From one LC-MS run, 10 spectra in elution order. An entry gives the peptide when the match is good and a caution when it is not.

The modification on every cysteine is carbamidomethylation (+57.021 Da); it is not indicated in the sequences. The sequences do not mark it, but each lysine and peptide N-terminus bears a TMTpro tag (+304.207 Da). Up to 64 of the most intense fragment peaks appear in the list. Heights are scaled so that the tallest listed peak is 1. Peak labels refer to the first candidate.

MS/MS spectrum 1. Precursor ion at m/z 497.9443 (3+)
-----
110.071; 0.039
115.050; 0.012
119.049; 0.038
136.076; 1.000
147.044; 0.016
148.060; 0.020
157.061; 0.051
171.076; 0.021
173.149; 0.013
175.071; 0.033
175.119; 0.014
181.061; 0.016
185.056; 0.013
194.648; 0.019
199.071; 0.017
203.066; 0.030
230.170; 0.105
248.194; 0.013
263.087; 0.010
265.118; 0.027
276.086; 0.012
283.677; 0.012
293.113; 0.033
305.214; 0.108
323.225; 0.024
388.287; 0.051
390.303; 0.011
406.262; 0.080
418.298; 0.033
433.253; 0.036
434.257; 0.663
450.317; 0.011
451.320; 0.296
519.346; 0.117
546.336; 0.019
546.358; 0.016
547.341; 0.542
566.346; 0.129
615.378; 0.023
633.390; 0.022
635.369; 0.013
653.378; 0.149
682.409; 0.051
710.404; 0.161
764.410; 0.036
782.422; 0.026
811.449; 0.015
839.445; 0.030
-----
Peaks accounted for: Imm-Y 136.08 | b1 434.26 | b2 547.34 | y1 451.32 | b3 710.40 | y3 653.38 | y2 566.35 | a2 519.35 | cleaved tag 305.21 | a1 406.26 | a3 682.41 | y4-H2O 764.41 | int(YE) 293.11 | int(SD-CO) 175.07 | b4 839.45 | int(SD) 203.07 | int(YE-CO) 265.12 | y4 782.42 | a4 811.45 | int(SD-H2O) 185.06 | y3-H2O 635.37 | y2^2 283.68
Interpretation: EIYESDK (confidence 99%)
Molecular formula: C54[13C]14H108N10[15N]4O22
Explained intensity: 84%

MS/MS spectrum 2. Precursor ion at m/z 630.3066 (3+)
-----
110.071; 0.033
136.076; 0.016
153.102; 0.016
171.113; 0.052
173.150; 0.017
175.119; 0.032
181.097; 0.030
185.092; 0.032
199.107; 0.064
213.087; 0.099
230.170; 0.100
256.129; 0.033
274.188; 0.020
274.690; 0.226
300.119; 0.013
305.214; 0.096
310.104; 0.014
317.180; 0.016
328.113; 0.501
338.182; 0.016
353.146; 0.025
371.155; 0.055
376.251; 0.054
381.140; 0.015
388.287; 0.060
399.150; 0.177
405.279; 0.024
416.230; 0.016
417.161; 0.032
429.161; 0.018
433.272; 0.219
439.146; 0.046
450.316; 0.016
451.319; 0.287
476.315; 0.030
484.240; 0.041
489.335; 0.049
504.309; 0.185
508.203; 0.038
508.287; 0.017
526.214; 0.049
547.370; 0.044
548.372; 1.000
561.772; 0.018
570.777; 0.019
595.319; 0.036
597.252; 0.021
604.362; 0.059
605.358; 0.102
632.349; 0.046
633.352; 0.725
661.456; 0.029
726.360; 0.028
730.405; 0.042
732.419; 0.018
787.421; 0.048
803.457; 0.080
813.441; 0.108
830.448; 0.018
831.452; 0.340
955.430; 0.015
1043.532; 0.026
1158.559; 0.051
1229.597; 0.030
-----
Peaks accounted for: cleaved tag 305.21 | b3 604.36 | b1 376.25 | b2 489.34 | y5 595.32 | y1 175.12 | y6 726.36 | b4 732.42 | y4 508.29 | y2 338.18 | Imm-Y 136.08 | y8 955.43
Interpretation: ALDQSDNDMSAVYR (confidence 90%)
Molecular formula: C72[13C]7H126N20[15N]2O29S
Explained intensity: 8%
Another precursor seems to contribute: QAEPTPDDALPK (3+, m/z 630.69): y1 451.32 | b2 504.31 | y2 548.37 | b3 633.35 | y3 661.46 | b4 730.41 | b5 831.45 | b7 1043.53 | b8 1158.56 | b9 1229.60

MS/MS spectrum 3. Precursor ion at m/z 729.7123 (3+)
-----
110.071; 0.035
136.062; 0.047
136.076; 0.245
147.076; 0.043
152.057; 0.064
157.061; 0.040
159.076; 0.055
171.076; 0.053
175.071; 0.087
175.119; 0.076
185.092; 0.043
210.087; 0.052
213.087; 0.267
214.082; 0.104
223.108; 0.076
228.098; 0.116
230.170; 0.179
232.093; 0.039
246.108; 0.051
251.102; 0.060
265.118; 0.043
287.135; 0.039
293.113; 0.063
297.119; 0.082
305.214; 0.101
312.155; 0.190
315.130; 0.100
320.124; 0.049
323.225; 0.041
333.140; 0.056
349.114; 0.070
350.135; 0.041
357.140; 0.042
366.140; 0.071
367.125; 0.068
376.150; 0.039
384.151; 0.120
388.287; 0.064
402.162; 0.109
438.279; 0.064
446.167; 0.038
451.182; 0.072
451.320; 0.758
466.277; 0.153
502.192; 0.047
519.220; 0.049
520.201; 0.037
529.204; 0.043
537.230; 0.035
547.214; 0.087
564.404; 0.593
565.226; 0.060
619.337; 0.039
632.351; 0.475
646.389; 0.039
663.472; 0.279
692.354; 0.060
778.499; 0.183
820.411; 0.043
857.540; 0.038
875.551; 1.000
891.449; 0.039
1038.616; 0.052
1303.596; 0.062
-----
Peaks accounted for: y1 451.32 | y2 564.40 | cleaved tag 305.21 | b4 692.35 | b5 820.41 | b6 891.45
Interpretation: TNGDQASCENELLK (confidence 90%)
Molecular formula: C78[13C]14H153N21[15N]4O33S
Explained intensity: 21%

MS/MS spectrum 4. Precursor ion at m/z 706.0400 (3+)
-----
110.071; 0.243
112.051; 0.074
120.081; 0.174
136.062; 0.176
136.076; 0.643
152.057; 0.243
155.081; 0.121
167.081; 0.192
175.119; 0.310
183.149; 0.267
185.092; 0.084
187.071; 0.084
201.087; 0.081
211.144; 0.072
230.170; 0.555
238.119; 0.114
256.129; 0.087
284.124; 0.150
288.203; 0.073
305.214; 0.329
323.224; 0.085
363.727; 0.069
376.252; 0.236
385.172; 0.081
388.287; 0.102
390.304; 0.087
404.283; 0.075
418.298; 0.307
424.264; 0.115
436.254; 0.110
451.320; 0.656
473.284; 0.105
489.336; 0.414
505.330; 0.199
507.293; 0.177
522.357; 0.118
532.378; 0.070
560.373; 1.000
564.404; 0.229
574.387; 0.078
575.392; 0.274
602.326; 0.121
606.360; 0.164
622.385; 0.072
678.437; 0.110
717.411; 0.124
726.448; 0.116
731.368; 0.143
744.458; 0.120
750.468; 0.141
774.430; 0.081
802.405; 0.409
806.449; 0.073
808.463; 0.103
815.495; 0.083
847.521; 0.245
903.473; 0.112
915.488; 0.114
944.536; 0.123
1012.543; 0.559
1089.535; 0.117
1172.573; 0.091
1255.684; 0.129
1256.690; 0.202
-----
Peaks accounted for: b3 560.37 | y9 1012.54 | b2 489.34 | y7 802.41 | cleaved tag 305.21 | y1 175.12 | b1 376.25 | y6 731.37 | b7 944.54 | y5 602.33 | b5 744.46 | b5-H2O 726.45 | y8 915.49 | int(APS-H2O) 238.12 | y4 473.28 | y10 1172.57 | int(APS) 256.13 | b6 815.50 | int(PSAE) 385.17 | a3 532.38
Interpretation: ALAPSAECPIAEENLAR (confidence 99%)
Molecular formula: C84[13C]7H151N23[15N]2O30S
Explained intensity: 38%

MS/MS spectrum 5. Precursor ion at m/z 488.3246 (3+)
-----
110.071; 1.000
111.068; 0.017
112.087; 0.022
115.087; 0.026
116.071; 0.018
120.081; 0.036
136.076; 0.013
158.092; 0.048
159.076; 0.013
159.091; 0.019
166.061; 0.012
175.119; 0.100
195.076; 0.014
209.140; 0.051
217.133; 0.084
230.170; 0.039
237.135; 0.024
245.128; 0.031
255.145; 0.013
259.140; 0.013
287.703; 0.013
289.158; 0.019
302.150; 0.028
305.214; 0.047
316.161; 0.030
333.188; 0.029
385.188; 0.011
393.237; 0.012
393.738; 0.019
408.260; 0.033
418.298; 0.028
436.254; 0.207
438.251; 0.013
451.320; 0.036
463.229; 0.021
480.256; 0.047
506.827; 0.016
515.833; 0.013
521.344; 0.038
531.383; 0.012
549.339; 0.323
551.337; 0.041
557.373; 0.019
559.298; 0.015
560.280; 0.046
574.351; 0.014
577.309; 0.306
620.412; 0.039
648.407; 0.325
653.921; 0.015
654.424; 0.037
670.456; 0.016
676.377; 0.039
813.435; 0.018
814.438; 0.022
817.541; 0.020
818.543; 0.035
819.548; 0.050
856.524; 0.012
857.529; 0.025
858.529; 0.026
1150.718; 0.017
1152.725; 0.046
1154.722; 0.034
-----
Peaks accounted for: cleaved tag 305.21 | y1 451.32 | b1 418.30 | Imm-R-NH3 112.09 | b2-NH3 557.37 | b3-NH3 670.46 | b6^2 506.83 | b2^2 287.70
Interpretation: LRLPLDK (confidence 80%)
Another precursor seems to contribute: MIVHVPFGTR (3+, m/z 487.62): y1 175.12 | y3 333.19 | y4 480.26 | b2 549.34 | y5 577.31 | b3 648.41 | y6 676.38 | y7 813.44

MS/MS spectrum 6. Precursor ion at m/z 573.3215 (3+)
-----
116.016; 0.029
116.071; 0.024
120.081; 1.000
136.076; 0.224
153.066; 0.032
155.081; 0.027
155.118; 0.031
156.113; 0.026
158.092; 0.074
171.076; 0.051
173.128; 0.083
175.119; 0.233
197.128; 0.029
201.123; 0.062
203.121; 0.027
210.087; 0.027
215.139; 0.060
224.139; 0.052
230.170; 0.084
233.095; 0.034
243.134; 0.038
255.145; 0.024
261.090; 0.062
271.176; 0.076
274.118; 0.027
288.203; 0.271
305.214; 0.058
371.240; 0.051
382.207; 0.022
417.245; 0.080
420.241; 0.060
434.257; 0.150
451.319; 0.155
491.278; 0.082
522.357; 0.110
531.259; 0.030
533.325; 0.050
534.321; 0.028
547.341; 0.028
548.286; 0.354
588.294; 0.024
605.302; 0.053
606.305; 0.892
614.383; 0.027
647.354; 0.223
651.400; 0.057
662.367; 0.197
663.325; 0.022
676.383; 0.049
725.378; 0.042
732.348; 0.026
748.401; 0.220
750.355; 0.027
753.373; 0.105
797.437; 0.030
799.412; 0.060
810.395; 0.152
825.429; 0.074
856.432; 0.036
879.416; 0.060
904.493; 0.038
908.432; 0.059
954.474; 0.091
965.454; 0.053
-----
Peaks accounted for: Imm-Y 136.08 | b3 662.37 | y1 451.32 | y2 522.36 | b5 954.47 | b4 825.43 | b1 420.24 | cleaved tag 305.21 | y3 651.40 | b2 533.33 | a4 797.44
Interpretation: DLEYELEAK (confidence 99%)
Molecular formula: C65[13C]14H126N12[15N]4O25
Explained intensity: 17%

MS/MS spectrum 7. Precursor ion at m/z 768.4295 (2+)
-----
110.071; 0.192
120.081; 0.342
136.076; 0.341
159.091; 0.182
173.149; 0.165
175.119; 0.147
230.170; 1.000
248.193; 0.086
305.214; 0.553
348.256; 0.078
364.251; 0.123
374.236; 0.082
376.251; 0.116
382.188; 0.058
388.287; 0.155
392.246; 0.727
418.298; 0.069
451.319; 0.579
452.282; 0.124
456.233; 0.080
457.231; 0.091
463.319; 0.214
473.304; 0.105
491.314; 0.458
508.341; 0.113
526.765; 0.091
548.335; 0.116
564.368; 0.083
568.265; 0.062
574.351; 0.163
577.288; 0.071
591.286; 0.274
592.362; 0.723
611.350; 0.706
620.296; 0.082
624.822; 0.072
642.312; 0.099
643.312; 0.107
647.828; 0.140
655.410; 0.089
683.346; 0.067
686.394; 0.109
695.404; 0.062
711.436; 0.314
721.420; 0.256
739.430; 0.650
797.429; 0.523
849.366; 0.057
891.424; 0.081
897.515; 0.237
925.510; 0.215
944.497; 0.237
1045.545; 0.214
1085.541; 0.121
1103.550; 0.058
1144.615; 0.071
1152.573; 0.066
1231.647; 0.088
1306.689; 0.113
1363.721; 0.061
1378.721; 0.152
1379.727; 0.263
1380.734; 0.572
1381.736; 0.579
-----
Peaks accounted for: b1 392.25 | b3 592.36 | y2 611.35 | b4 739.43 | y1 451.32 | cleaved tag 305.21 | y3 797.43 | b2 491.31 | Imm-F 120.08 | a4 711.44 | b4-H2O 721.42 | y4 944.50 | a5 897.52 | b5 925.51 | y5 1045.55 | a2 463.32 | Imm-W 159.09 | b3-H2O 574.35 | a1 364.25 | b6 1085.54 | b2-H2O 473.30 | a3 564.37 | y6 1144.62
Interpretation: SVTFWCK (confidence 99%)
Molecular formula: C59[13C]14H112N12[15N]4O17S
Explained intensity: 55%

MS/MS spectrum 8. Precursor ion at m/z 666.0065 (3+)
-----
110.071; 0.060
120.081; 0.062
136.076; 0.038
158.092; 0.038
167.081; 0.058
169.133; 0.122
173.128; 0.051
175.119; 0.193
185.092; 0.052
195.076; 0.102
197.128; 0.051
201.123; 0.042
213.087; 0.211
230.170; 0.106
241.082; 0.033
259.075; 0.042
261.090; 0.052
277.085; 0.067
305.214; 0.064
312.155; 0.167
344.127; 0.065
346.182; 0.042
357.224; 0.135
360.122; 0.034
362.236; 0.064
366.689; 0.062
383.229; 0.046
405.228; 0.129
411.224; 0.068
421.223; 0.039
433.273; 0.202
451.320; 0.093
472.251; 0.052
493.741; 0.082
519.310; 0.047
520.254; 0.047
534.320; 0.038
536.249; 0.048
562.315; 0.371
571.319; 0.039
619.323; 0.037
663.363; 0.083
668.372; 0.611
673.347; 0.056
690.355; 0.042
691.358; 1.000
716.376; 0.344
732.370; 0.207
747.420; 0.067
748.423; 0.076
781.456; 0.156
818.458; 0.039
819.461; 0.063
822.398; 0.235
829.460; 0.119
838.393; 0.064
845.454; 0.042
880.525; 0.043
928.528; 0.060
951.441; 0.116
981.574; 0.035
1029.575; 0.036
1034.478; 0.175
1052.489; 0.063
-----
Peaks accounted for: b4 691.36 | y6-CH4SO 668.37 | b3 562.32 | b5 822.40 | y6 732.37 | b2 433.27 | y1 175.12 | b7-H2O 1034.48 | int(PVD) 312.16 | y7-CH4SO 781.46 | y3-CH4SO 357.22 | int(PV-CO) 169.13 | b6 951.44 | a4 663.36 | int(PVDV) 411.22 | b1 362.24 | cleaved tag 305.21 | b7 1052.49 | y6^2 366.69 | b4-H2O 673.35 | y4-CH4SO 472.25 | int(EM) 261.09 | int(PV) 197.13 | int(TV-CO) 173.13 | y4 536.25 | y8-CH4SO 880.53 | int(TV) 201.12 | y7 845.45 | y3 421.22 | y5-CH4SO 571.32 | y1-NH3 158.09 | a3 534.32 | y9-CH4SO 981.57
Interpretation: GAEEMETVIPVDVM[Oxidation]R (confidence 85%); else GAEEM[Oxidation]ETVIPVDVMR (confidence 5%)
These differ only in where the modification sits.
Molecular formula: C78[13C]7H143N19[15N]2O29S2
Explained intensity: 67%

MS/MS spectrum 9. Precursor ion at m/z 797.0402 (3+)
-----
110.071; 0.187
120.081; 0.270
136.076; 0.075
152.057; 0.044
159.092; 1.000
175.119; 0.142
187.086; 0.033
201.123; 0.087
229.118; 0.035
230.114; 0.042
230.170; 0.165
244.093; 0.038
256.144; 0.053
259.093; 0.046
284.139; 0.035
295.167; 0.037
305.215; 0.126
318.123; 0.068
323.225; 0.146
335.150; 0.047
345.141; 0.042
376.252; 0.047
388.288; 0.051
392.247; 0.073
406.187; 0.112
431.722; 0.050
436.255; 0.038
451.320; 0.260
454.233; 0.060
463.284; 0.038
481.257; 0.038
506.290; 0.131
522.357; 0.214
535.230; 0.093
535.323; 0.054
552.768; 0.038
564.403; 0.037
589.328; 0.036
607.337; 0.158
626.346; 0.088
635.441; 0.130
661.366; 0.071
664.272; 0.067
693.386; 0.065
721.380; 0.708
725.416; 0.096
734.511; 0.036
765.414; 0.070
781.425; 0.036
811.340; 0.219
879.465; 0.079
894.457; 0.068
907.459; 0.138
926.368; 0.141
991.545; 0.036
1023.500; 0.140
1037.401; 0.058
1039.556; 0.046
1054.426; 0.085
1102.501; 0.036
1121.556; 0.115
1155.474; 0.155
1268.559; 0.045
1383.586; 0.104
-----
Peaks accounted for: Imm-W 159.09 | b4 721.38 | Imm-F 120.08 | y6 811.34 | b3 607.34 | y9 1155.47 | y1 175.12 | y7 926.37 | b5 907.46 | b2 506.29 | cleaved tag 305.22 | b7 1121.56 | y3 406.19 | y11 1383.59 | y4 535.23 | int(DI-CO) 201.12 | y8 1054.43 | a5 879.47 | b1 392.25 | y2-NH3 318.12 | y5 664.27 | a4 693.39 | y8-NH3 1037.40 | y2 335.15 | int(EE) 259.09 | y10 1268.56 | int(TQ) 230.11 | int(TQD) 345.14 | int(QD) 244.09 | b3-H2O 589.33 | int(DI) 229.12
Interpretation: SNTNWVDITQDFEEACR (confidence 99%)
Molecular formula: C95[13C]7H154N26[15N]2O36S
Explained intensity: 64%

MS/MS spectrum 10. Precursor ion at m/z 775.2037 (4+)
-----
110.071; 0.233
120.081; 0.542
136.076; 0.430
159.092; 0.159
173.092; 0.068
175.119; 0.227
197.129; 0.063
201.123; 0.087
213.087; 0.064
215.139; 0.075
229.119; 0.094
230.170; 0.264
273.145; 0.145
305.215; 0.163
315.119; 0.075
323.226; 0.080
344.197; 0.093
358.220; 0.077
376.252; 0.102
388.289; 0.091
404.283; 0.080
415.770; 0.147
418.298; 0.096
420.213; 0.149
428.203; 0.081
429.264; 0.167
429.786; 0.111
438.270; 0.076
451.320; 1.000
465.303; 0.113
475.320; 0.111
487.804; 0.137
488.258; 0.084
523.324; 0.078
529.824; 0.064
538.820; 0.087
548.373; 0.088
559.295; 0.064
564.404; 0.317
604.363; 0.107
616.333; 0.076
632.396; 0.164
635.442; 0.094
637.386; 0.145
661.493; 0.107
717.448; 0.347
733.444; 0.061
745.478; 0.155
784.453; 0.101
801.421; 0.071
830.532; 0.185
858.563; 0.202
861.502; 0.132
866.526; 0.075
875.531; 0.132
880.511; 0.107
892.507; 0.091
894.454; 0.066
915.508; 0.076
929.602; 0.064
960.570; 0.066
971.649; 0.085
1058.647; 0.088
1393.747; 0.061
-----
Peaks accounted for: y1 451.32 | Imm-F 120.08 | b4 717.45 | y2 564.40 | b5 830.53 | cleaved tag 305.22 | y5-H2O 861.50 | b2 475.32 | b3 604.36 | b1 376.25 | y3 635.44 | b7 1058.65 | b6 929.60
Interpretation: AVELLVELASLQTSFVTLDEAIK (confidence 90%)
Molecular formula: C129[13C]14H239N27[15N]4O43
Explained intensity: 36%

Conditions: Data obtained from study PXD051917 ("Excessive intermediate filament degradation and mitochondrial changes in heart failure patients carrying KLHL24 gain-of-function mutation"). This one is from Homo sapiens. Protease for the digest: trypsin. MS/MS on Orbitrap Exploris 480, fragmentation by HCD.